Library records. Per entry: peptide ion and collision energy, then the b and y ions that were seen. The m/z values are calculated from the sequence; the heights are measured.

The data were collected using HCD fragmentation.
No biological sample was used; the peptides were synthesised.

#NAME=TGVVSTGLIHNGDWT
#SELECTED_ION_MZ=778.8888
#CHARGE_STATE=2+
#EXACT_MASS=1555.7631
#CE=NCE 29
m/z;Height;Ion
120.066;3;y1
159.076;20;b2
258.145;100;b3
306.145;8;y2
357.213;15;b4
444.245;4;b5
545.293;2;b6
592.236;2;y5
602.314;1;b7
626.320;2;b13^2+
650.320;2;y12^2+
715.398;2;b8
719.360;1;b14^2+
729.295;28;y6
828.483;1;b9
842.379;10;y7
955.463;4;y8
965.541;2;b10
1012.485;20;y9
1079.584;1;b11
1113.532;17;y10
1136.606;1;b12
1200.564;46;y11
1251.633;11;b13
1299.633;20;y12
1398.701;1;y13
$$$$

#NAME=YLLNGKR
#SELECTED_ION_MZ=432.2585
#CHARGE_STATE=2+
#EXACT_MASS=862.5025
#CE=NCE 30
m/z;Height;Ion
175.119;74;y1
277.155;26;b2
294.185;6;y5^2+
350.727;11;y6^2+
360.235;7;y3
474.278;36;y4
587.362;100;y5
700.446;26;y6
$$$$

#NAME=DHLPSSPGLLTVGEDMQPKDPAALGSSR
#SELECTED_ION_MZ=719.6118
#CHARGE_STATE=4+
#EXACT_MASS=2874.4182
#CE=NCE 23
m/z;Height;Ion
175.119;1;y1
253.093;8;b2
260.148;1;y5^2+
349.183;1;y3
366.177;14;b3
367.677;1;b7^2+
379.711;1;y8^2+
396.188;3;b8^2+
406.204;7;y4
452.730;13;b9^2+
453.235;5;y13^3+
463.230;1;b4
501.272;1;y10^2+
509.272;12;b10^2+
519.289;3;y5
549.799;5;y11^2+
550.262;1;b5
553.598;1;y16^3+
559.796;13;b11^2+
586.621;2;y17^3+
590.326;2;y6
609.330;1;b12^2+
613.828;1;y12^2+
620.304;4;y18^3+
637.294;7;b6
637.841;2;b13^2+
657.998;2;y19^3+
661.363;1;y7
679.348;5;y13^2+
714.700;1;y21^3+
736.862;5;y14^2+
747.051;2;y22^3+
758.416;8;y8
791.368;16;b8
801.383;11;y15^2+
825.396;1;b16^2+
829.894;100;y16^2+
837.423;2;y25^3+
873.442;2;y9
875.118;1;y26^3+
879.428;38;y17^2+
889.425;1;b17^2+
904.452;25;b9
929.952;51;y18^2+
986.494;11;y19^2+
1017.536;7;b10
1043.036;1;y20^2+
1059.512;1;b20^2+
1071.547;1;y21^2+
1098.590;6;y11
1118.584;3;b11
1143.557;1;b22^2+
1179.076;1;b23^2+
$$$$

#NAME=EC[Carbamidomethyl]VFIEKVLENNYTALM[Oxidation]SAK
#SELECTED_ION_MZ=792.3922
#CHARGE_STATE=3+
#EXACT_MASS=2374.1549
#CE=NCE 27
m/z;Height;Ion
147.113;16;y1
290.081;52;b2
389.149;31;b3
452.217;14;y4
565.301;10;y5
636.339;38;y6
737.386;100;y7
799.416;14;y14^2+
863.938;35;y15^2+
900.450;32;y8
920.480;23;y16^2+
994.014;55;y17^2+
1043.548;48;y18^2+
1128.535;19;y10
1257.578;11;y11
$$$$

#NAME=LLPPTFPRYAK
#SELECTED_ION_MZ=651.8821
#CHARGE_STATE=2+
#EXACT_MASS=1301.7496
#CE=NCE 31
m/z;Height;Ion
147.113;3;y1
227.175;3;b2
441.745;1;y7^2+
490.272;20;y8^2+
538.798;100;y9^2+
595.340;1;y10^2+
634.367;5;y5
781.436;3;y6
882.483;5;y7
979.536;17;y8
1076.589;10;y9
$$$$

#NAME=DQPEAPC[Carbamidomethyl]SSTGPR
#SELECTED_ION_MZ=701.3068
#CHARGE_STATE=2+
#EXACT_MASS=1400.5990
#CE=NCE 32
m/z;Height;Ion
244.093;22;b2
272.172;1;y2
329.193;2;y3
341.146;2;b3
382.671;1;y7^2+
430.241;2;y4
431.198;16;y8^2+
466.716;12;y9^2+
470.188;3;b4
517.273;2;y5
541.225;3;b5
579.764;69;y11^2+
604.305;5;y6
764.336;5;y7
861.388;100;y8
932.425;39;y9
1061.468;11;y10
1158.521;61;y11
$$$$

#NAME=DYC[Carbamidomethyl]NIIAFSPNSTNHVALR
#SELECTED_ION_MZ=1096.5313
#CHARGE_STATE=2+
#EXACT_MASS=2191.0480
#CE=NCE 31
m/z;Height;Ion
175.119;11;y1
279.098;22;b2
288.203;4;y2
359.240;23;y3
439.128;40;b3
458.309;10;y4
553.171;51;b4
554.797;11;y10^2+
595.367;10;y5
598.313;4;y11^2+
666.255;78;b5
707.365;3;y13^2+
709.410;9;y6
763.907;4;y14^2+
779.339;9;b6
810.458;3;y7
850.376;12;b7
997.445;4;b8
1011.533;3;y9
1108.586;98;y10
1195.618;96;y11
1342.686;71;y12
1413.723;100;y13
1526.807;54;y14
$$$$